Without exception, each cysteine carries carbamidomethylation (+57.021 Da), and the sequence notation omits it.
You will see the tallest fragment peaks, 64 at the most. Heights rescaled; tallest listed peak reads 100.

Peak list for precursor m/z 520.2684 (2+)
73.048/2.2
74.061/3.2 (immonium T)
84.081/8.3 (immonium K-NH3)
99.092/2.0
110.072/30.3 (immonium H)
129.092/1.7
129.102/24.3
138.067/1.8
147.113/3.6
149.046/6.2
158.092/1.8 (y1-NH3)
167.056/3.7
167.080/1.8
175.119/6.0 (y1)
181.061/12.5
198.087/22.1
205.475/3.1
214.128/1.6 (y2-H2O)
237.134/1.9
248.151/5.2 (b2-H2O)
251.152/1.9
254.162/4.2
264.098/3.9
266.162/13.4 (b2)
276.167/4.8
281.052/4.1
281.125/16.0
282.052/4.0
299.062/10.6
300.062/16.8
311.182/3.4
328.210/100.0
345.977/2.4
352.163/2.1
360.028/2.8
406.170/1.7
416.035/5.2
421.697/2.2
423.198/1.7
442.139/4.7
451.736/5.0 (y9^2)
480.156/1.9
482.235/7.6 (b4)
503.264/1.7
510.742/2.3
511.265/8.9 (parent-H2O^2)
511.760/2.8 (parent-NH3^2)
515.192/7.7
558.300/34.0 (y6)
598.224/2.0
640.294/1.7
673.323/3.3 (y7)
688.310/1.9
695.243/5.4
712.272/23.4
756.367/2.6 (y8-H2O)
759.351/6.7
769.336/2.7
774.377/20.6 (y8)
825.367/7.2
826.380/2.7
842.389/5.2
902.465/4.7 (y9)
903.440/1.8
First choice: HKTDPSAAGR, 99%
Formula: C42H70N16O15; Theoretical neutral mass: 1038.5207 Da; Intensity explained: 31%; Cleavages seen: 5 of 9; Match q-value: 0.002; Neutral mass: 1038.522 Da; Residues the ladder does not order: P5-G9

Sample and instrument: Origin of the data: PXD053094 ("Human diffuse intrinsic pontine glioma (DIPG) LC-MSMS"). The biological source of the sample is Homo sapiens. Sample conditions: material: anti-Flag immunoprecipitate from whole-cell lysate; extract: Flag affinity pull-down, SDS-PAGE gel bands. For digestion, trypsin was used. Acquisition: HCD on Q Exactive HF.